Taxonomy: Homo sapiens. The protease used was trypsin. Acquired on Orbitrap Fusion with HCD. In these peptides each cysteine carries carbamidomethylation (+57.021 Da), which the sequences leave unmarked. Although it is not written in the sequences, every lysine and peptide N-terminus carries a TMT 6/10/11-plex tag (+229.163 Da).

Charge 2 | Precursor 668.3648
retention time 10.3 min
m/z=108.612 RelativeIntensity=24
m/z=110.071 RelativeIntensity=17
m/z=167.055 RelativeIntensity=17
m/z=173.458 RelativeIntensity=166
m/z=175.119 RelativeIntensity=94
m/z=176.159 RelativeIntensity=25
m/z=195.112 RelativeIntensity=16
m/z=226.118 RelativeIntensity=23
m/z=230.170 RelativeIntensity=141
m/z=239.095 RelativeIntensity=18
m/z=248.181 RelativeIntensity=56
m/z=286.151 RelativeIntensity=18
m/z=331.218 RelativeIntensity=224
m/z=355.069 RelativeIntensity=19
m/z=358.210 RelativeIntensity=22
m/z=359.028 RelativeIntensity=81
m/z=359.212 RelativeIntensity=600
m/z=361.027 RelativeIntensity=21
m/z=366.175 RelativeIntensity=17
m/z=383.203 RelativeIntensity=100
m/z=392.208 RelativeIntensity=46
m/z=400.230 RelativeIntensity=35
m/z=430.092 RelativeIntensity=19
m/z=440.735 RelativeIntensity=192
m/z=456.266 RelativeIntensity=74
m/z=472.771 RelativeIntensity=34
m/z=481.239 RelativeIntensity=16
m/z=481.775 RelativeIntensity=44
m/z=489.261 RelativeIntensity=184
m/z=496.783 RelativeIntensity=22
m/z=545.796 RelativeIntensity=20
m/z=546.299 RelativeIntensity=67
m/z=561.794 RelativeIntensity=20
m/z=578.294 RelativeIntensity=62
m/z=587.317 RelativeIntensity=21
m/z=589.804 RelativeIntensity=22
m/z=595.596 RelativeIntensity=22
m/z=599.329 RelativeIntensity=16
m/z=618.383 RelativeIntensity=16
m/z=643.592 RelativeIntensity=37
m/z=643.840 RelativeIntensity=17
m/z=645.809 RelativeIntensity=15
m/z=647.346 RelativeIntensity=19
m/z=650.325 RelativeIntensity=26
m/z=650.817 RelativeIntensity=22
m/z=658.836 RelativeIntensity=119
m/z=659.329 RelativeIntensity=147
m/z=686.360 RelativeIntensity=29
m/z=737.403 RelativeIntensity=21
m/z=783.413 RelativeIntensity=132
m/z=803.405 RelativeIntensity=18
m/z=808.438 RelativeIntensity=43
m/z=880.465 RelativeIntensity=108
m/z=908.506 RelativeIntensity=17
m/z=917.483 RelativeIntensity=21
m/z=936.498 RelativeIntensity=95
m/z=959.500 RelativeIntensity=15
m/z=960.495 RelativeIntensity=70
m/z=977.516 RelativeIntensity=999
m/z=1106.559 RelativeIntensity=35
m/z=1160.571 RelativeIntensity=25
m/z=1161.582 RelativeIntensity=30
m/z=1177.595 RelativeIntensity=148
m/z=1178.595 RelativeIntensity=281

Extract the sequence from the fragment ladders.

With m/z 668.3648 and charge 2+, the precursor has a neutral mass of 1334.715 Da.

From a start of water plus a proton (19.018), the y ions read from the C-terminal end:
y1 175.119: +156.101 = R
y3 400.230: +225.111 = a mass that would fit P + Q
y5 599.329: +199.099 = a mass that would fit A + Q
y6 686.360: +87.031 = S
y7 783.413: +97.053 = P
y8 880.465: +97.052 = P
y9 977.516: +97.051 = P
From the last y ion up to MH+: 358.21 = E with the terminal +229.16

The b-ion series, read from the N-terminus, with a start of 1.007 (one proton):
b1 359.212: +358.205 = E with the terminal +229.16
b2 456.266: +97.054 = P
b 737.403: +281.137 = a gap of unknown composition
b 808.438: +71.035 = A
b 936.498: +128.060 = Q
MH+ minus water minus the last b ion: 381.21 = a gap of unknown composition

From these steps alone: EPPPSAQ[225.111 Da]R.

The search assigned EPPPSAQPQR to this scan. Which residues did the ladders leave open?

- PQ: calculated 225.111, observed 225.111
Peptide mass: 1334.715 Da (calculated).

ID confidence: 0.99
Assigned peaks: 175.119 [y1]; 400.230 [y3]; 599.329 [y5]; 686.360 [y6]; 783.413 [y7]; 392.208 [y7^2]; 880.465 [y8]; 440.735 [y8^2]; 977.516 [y9]; 489.261 [y9^2]; 359.212 [b1]; 456.266 [b2]; 737.403 [b5]; 808.438 [b6]; 936.498 [b7]; 286.151 [y2-NH3]; 383.203 [y3-NH3]; 959.500 [y9-H2O]; 960.495 [y9-NH3]; 331.218 [a1]; 908.506 [a7]; 195.112 [PP internal]; 226.118 [QP internal]; 481.239 [PPSAQ internal]; 578.294 [PPPSAQ internal]; 230.170 [tag ion]